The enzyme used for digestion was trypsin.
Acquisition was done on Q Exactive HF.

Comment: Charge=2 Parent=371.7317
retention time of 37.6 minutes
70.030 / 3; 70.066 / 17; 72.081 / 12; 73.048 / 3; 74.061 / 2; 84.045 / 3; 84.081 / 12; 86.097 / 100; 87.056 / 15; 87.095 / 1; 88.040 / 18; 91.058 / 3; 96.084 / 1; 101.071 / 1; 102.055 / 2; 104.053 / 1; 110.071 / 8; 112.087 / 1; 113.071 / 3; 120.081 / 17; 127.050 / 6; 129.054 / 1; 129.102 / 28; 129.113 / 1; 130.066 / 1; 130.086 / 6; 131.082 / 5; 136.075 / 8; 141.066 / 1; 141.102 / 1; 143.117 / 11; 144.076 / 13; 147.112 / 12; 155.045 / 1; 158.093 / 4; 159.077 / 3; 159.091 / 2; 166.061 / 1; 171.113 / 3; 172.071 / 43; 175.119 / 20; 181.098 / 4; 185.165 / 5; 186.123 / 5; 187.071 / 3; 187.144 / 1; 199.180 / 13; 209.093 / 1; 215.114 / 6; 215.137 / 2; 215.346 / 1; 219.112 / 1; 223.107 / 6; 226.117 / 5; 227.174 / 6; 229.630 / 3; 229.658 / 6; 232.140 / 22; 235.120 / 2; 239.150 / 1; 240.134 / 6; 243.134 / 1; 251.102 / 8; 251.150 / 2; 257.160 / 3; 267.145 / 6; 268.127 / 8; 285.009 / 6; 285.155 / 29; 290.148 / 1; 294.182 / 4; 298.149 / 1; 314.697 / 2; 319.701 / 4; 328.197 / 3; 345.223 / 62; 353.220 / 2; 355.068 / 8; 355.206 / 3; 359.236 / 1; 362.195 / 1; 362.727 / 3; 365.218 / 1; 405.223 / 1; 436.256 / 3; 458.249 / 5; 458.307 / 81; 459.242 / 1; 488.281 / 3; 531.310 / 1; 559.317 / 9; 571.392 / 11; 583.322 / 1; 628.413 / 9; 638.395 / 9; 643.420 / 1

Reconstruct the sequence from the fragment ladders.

Taking the precursor at m/z 371.7317 with its charge of 2+, we get a neutral mass of 741.449 Da.

y ions: C-terminus first, starting mass water plus a proton (19.018):
y1 175.119: +156.101 = R
y2 232.140: +57.021 = G
y3 345.223: +113.083 = L/I
y4 458.307: +113.084 = L/I
y5 571.392: +113.085 = L/I
y6 628.413: +57.021 = G
Last y ion to whole peptide (MH+): 114.04 = N

b series, reading in from the N-terminus, initial value a proton (1.007):
b2 172.071: +171.064 = a gap (could be G + N, in either order)
b3 285.155: +113.084 = L/I

The matched sequence, NGLIIGR, has a theoretical mass of 741.450 Da. Note that the steps do not separate L from I.

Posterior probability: 0.99
Explained peaks: 175.119 -> y1; 232.140 -> y2; 345.223 -> y3; 458.307 -> y4; 229.658 -> y4++; 571.392 -> y5; 628.413 -> y6; 172.071 -> b2; 285.155 -> b3; 158.093 -> y1-NH3; 215.114 -> y2-NH3; 328.197 -> y3-NH3; 155.045 -> b2-NH3; 267.145 -> b3-H2O; 268.127 -> b3-NH3; 87.056 -> a1; 144.076 -> a2; 257.160 -> a3; 362.727 -> parent-H2O++; 143.117 -> int(GL-CO); 171.113 -> int(GL); 199.180 -> int(LI-CO); 227.174 -> int(LI); 86.097 -> imm L/I; 112.087 -> imm R-NH3; 129.113 -> imm R